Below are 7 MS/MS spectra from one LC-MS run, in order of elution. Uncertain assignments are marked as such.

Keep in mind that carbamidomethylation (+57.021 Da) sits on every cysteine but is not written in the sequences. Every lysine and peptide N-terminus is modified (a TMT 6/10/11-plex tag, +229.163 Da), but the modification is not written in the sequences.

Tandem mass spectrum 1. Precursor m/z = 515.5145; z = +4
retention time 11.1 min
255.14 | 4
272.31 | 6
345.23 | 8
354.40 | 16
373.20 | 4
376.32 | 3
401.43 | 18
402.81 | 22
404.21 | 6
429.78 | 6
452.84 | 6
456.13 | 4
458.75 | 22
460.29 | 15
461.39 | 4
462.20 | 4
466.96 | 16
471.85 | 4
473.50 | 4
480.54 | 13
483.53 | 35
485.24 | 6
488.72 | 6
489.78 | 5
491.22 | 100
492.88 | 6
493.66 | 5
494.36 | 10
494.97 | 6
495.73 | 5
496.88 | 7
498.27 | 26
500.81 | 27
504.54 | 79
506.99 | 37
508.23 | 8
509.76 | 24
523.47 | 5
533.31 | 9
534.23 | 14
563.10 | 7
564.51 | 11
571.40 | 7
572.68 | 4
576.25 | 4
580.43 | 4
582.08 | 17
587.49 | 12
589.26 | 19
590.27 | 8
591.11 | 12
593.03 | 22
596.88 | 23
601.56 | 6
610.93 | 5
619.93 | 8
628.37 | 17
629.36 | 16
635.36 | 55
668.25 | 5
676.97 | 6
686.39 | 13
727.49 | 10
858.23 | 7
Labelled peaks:
272.31,y2 +PR
373.20,y3 +T
460.29,y4 +S
589.26,y5 +E
429.78,y8²⁺ +PGD
564.51,y10²⁺ +LR
628.37,y11²⁺ +Q
509.76,y13³⁺ +RD
404.21,b2 +SS
533.31,b3 +E
345.23,b4²⁺ +R
402.81,b5²⁺ +D
466.96,b6²⁺ +Q
601.56,b8²⁺ +LR
401.43,b8³⁺
491.22,b11³⁺ +PGD
534.23,b12³⁺ +E
596.88,b14³⁺ +ST
376.32,a2
461.39,y4 13C
590.27,y5 13C
Peptide: SSERDQLRPGDESTPR - 98%

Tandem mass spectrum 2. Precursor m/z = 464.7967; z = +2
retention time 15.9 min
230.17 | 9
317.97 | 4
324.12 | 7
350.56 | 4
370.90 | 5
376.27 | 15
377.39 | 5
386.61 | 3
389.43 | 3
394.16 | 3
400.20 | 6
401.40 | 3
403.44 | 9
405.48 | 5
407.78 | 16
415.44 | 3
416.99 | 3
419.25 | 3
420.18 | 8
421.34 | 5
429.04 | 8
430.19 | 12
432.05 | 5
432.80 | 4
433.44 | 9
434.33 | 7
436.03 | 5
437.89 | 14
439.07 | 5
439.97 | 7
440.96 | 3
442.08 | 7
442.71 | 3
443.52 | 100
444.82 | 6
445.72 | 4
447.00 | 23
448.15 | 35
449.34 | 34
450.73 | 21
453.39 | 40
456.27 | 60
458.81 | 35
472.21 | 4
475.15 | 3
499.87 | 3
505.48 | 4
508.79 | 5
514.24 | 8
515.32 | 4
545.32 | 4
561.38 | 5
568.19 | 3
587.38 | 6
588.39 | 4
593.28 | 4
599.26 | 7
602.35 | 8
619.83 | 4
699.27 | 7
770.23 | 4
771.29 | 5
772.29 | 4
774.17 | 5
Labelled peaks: none made
Peptide: no confident match

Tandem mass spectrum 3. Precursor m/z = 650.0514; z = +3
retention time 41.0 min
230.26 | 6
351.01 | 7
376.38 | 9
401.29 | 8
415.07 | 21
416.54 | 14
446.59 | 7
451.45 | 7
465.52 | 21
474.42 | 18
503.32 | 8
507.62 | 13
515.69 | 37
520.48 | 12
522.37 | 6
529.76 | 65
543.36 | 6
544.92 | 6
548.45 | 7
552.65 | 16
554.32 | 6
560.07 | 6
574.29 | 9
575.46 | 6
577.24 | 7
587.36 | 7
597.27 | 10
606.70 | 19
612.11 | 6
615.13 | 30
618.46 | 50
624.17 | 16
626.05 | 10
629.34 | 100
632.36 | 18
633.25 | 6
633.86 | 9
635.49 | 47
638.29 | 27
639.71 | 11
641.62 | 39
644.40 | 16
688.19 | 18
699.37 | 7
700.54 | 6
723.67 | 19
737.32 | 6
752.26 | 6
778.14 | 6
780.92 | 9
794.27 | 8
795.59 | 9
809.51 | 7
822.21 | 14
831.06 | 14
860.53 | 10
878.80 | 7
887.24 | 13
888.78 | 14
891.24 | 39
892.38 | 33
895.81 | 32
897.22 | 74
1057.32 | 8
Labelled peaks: none made
Peptide: not identified

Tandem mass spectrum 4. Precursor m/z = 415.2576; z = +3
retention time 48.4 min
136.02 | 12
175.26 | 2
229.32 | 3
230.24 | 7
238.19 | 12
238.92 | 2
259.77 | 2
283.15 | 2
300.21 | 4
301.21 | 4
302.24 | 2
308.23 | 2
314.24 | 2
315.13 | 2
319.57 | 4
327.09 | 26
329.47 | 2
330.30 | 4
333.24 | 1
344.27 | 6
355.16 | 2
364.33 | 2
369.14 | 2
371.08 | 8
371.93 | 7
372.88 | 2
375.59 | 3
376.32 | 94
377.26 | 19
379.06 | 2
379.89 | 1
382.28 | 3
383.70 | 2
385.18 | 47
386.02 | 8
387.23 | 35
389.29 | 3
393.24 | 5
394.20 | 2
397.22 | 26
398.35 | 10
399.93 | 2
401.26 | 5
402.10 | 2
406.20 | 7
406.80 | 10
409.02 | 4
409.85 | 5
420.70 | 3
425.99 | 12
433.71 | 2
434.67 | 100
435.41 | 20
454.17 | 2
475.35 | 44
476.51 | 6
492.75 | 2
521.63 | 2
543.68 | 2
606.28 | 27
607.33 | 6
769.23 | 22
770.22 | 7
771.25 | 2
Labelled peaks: none made
Peptide: unassigned

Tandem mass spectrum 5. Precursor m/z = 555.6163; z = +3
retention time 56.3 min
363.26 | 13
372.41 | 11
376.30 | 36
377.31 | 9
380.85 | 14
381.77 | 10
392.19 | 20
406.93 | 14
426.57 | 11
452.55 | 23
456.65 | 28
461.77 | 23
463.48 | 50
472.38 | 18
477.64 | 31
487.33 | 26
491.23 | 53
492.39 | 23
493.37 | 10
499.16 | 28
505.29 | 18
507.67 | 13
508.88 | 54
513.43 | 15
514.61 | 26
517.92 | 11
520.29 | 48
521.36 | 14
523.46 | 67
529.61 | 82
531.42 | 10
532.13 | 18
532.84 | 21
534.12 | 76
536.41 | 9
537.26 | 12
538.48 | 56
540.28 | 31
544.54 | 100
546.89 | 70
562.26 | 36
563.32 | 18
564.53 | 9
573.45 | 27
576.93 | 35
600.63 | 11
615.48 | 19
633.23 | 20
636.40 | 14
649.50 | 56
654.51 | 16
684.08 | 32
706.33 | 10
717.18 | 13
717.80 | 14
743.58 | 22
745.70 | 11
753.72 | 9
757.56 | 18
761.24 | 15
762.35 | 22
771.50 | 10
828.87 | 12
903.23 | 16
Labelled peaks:
392.19,y3 +CGR
520.29,y4 +Q
649.50,y5 +E
762.35,y6 +L
461.77,y7²⁺ +C
576.93,y9²⁺ +TE
513.43,b3 +ALV
743.58,b5 +TE
508.88,b7²⁺ +CL
573.45,b8²⁺ +E
521.36,y4 13C
Peptide: ALVTECLEQCGR - 90%

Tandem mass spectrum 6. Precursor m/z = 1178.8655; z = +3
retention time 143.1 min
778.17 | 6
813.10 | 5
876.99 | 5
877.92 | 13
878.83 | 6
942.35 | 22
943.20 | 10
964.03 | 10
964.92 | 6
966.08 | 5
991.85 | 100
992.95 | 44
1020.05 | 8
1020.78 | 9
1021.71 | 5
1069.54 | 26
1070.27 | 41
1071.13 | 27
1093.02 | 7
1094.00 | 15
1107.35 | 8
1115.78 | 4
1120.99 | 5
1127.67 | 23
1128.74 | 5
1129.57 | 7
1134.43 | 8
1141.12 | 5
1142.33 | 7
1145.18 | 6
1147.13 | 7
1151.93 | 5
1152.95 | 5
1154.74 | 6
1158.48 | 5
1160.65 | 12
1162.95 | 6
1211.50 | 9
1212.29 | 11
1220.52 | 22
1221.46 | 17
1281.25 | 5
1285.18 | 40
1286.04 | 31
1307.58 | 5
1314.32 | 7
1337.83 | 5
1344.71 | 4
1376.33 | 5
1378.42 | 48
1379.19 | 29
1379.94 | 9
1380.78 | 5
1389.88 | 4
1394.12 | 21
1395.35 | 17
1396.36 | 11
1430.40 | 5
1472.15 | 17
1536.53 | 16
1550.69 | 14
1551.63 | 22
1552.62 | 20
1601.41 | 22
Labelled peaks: none made
Peptide: unidentified

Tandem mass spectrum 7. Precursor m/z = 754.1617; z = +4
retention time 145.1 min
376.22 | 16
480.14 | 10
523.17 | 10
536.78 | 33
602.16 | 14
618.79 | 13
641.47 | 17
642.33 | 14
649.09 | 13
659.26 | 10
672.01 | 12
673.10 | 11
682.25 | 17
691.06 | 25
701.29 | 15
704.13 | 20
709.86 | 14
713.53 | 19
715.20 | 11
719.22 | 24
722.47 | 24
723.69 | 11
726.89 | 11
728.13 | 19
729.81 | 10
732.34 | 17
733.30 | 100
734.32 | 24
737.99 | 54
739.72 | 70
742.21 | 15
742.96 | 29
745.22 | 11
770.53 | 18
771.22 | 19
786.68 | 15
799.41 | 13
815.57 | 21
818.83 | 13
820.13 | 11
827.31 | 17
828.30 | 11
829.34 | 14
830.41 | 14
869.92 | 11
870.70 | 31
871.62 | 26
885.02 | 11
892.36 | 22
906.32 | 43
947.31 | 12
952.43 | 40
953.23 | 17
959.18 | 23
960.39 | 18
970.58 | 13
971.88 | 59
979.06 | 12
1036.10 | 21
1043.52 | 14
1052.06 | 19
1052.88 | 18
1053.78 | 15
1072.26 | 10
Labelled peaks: none made
Peptide: unidentified

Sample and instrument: The material is from Homo sapiens. The study tests whether modulating Wnt signalling (WNT3A, WNT4, WNT5A, WNT5B, WNT5A plus WNT5B, or the tankyrase inhibitor G007-LK) helps hiPSC-derived stage 7 insulin-producing cells mature toward adult human islets. Cells from three hiPSC lines at stages S6, S7 day 7, S7 day 14 and Wnt-modulated S7 cells, together with pooled adult human islets, were compared by TMT 11-plex global proteomics. Each LC-MS run is one basic-pH fraction of a multiplexed pool, so each run holds all conditions. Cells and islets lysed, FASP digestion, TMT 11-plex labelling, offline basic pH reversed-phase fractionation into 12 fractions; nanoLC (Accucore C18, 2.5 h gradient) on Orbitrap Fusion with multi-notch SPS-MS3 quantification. The sample: run type: fraction series; material: hiPSC-derived pancreatic endocrine cells and adult pancreatic islets (mixed in TMT pool); extract: basic pH reversed-phase peptide fraction. Protein cleavage by trypsin. Mass spectrometer Orbitrap Fusion, fragmentation CID. Fragment tolerance: 0.5 m/z.